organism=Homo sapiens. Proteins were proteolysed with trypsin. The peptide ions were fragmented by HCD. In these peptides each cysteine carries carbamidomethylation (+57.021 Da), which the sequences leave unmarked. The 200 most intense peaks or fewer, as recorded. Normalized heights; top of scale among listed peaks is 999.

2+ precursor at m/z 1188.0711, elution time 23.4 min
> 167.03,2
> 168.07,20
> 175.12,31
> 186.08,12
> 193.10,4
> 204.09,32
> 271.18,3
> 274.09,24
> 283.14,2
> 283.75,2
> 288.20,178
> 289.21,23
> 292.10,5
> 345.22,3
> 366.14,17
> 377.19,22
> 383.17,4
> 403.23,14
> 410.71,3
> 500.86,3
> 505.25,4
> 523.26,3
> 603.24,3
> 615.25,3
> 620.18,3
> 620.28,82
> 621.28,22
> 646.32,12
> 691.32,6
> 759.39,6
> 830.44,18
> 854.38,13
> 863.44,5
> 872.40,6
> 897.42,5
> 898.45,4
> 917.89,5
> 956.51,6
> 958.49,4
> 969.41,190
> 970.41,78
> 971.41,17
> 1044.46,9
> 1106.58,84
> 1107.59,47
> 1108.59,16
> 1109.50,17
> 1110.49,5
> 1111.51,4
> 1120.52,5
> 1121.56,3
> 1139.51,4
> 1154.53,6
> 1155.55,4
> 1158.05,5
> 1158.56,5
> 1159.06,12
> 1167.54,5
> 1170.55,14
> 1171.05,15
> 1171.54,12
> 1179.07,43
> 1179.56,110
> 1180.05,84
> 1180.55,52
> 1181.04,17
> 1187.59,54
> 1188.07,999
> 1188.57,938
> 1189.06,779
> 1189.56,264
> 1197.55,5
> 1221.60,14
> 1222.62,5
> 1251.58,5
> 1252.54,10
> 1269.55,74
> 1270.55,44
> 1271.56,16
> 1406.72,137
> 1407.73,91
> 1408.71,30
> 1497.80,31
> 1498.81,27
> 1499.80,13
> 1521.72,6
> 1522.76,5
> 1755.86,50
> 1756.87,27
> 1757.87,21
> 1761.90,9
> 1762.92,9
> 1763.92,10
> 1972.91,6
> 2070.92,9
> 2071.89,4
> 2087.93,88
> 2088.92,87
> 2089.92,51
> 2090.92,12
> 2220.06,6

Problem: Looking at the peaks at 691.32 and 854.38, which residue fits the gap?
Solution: The spacing comes out at 163.06. That corresponds to tyrosine (Y), residue mass 163.06.

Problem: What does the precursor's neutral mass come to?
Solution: 2374.128 Da [(m/z − 1.00728) × 2].

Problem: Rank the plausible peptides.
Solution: {"GYRQDAYDGKDYIALNEDLR": "99%"}

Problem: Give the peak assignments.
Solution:
m/z 175.12: y1
m/z 288.20: y2
m/z 403.23: y3
m/z 646.32: y5
m/z 759.39: y6
m/z 830.44: y7
m/z 1106.58: y9
m/z 1221.60: y10
m/z 1406.72: y12
m/z 1755.86: y15
m/z 377.19: b3
m/z 505.25: b4
m/z 620.28: b5
m/z 691.32: b6
m/z 854.38: b7
m/z 969.41: b8
m/z 1154.53: b10
m/z 1269.55: b11
m/z 1972.91: b17
m/z 2087.93: b18
m/z 1044.46: b18++
m/z 271.18: y2-NH3
m/z 603.24: b5-NH3
m/z 1252.54: b11-NH3
m/z 2070.92: b18-NH3
m/z 193.10: a2
m/z 1179.07: p-H2O++
m/z 1179.56: p-NH3++
m/z 1188.07: p++
m/z 289.21: y2 isotope
m/z 621.28: b5 isotope
m/z 970.41: b8 isotope
m/z 971.41: b8 2nd isotope
m/z 1107.59: y9 isotope
m/z 1108.59: y9 2nd isotope
m/z 1180.05: p-NH3++ isotope
m/z 1180.55: p-NH3++ 2nd isotope
m/z 1188.57: p++ isotope
m/z 1189.06: p++ 2nd isotope
m/z 1189.56: p++ 3rd isotope
m/z 1270.55: b11 isotope
m/z 1271.56: b11 2nd isotope
m/z 1407.73: y12 isotope
m/z 1756.87: y15 isotope
m/z 1757.87: y15 2nd isotope
m/z 2088.92: b18 isotope
m/z 2089.92: b18 2nd isotope
m/z 2090.92: b18 3rd isotope

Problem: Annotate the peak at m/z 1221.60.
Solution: Ion y10 is the peak at m/z 1221.60: the last 10 residues (DYIALNEDLR), charge 1+.